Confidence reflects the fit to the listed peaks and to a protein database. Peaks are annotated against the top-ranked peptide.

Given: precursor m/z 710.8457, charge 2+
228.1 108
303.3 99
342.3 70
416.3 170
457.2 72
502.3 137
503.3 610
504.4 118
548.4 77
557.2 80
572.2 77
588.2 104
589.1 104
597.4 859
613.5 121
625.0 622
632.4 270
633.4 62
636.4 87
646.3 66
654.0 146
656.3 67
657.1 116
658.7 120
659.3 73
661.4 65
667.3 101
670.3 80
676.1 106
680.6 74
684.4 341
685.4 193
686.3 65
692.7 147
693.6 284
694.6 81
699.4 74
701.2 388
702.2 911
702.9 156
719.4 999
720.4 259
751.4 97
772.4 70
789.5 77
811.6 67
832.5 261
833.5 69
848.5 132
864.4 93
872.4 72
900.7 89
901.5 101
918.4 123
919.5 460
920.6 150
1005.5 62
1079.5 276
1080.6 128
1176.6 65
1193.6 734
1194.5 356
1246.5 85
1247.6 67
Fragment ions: 303.3 (y2), 416.3 (y3), 503.3 (y4), 632.4 (y5), 719.4 (y6), 832.5 (y7), 919.5 (y8), 1079.5 (y9), 1193.6 (y10), 597.4 (y10 2+), 654.0 (y11 2+), 228.1 (b2), 342.3 (b3), 502.3 (b4), 589.1 (b5), 789.5 (b7), 918.4 (b8), 1005.5 (b9), 1246.5 (b11), 1176.6 (y10-NH3), 572.2 (b5-NH3), 684.4 (b6-H2O), 772.4 (b7-NH3), 901.5 (y8-H2O or b8-NH3), 702.2 (precursor-H2O 2+), 504.4 (y4 isotope), 633.4 (y5 isotope), 720.4 (y6 isotope), 833.5 (y7 isotope), 920.6 (y8 isotope), 1080.6 (y9 isotope), 1194.5 (y10 isotope), 1247.6 (b11 isotope)
Best candidate: NINC(cam)SISESLQR
P(correct): 0.99
Formula: C56H97N19O22S
Theoretical neutral mass: 1419.6776 Da
Error: -0.5 ppm
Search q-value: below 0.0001
Observed mass: 1419.677 Da

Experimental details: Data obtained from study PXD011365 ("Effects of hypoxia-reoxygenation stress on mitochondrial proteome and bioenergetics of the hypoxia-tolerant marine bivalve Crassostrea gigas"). Material from Magallana gigas was analysed. Sample conditions: material: gill mitochondria; extract: phosphoprotein-enriched mitochondrial proteins. The proteins underwent trypsin digestion. Fragment m/z values are accurate only to about 0.5.